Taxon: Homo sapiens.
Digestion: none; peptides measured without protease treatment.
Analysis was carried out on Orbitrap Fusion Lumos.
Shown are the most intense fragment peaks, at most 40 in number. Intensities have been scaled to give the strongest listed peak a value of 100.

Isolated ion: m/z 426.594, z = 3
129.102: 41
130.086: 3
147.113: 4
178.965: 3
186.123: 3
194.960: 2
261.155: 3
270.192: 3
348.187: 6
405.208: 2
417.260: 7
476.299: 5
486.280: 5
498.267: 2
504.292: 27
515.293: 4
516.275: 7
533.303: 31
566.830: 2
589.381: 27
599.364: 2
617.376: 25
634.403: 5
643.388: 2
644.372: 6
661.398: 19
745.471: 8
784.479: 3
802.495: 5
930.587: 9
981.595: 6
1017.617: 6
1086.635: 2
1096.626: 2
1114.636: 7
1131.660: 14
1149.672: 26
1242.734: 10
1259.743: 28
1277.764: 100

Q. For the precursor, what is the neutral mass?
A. Evaluating 3 × (m/z − 1.00728) gives 1276.760 Da.

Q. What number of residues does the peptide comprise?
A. A total of 11 residues.

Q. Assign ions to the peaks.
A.
ion	m/z
y1+ +K	147.113
y2+ +N	261.155
y3+ +S	348.187
y5+ +GK	533.303
y6+ +K	661.398
b2+ +RL	270.192
b3+ +F	417.260
b4+ +S	504.292
b5+ +L	617.376
b6+ +K	745.471
b7+ +G	802.495
b8+ +K	930.587
b9+ +S	1017.617
b10+ +N	1131.660
y1-H2O+	129.102
y1-NH3+	130.086
y5-H2O+	515.293
y5-NH3+	516.275
y6-H2O+	643.388
y6-NH3+	644.372
b4-H2O+	486.280
b5-H2O+	599.364
b7-H2O+	784.479
b10-NH3+	1114.636
a4+	476.299
a5+	589.381
p+	1277.764
internal KG	186.123

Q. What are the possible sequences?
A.
1. RLFSLKGKSNK	99%

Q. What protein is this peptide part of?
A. Condensin-2 complex subunit D3 (NCAPD3, P42695), residues 1083 to 1093.

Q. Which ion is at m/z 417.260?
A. m/z: 417.260 | Ion: b3+ | Description: the first 3 residues (RLF), charge 1+